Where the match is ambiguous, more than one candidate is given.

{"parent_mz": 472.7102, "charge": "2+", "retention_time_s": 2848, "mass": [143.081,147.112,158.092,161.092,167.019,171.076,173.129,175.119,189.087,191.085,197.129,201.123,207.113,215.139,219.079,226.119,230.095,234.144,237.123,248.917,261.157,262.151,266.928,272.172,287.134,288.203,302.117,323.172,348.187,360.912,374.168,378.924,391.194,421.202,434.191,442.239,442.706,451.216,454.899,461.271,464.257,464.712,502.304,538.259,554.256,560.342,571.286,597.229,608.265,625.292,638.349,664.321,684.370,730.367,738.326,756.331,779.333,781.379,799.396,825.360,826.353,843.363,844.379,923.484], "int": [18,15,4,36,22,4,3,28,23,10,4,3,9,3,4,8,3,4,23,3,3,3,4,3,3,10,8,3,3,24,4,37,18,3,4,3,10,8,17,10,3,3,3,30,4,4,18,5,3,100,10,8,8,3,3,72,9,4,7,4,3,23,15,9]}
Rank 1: TSMSFSER (very high)
Theoretical neutral mass: 943.4069 Da
Precursor mass error: -1.1 ppm
Matched intensity: 50%
Protein: Synaptopodin-2 (Synpo2, D4A702)
Taxon: Rattus norvegicus
Residues whose order the peaks leave open: S6-E7
Annotation:
* 175.119 = y1
* 391.194 = y3
* 538.259 = y4
* 625.292 = y5
* 756.331 = y6
* 843.363 = y7
* 189.087 = b2
* 158.092 = y1-NH3
* 287.134 = y2-NH3
* 374.168 = y3-NH3
* 608.265 = y5-NH3
* 738.326 = y6-H2O
* 825.360 = y7-H2O
* 171.076 = b2-H2O
* 302.117 = b3-H2O
* 161.092 = a2
* 191.085 = int SM-CO
* 219.079 = int SM

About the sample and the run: Species: Rattus norvegicus. Proteins were subjected to digestion with trypsin. Mass spectrometer: Q Exactive. Fragmentation method: HCD.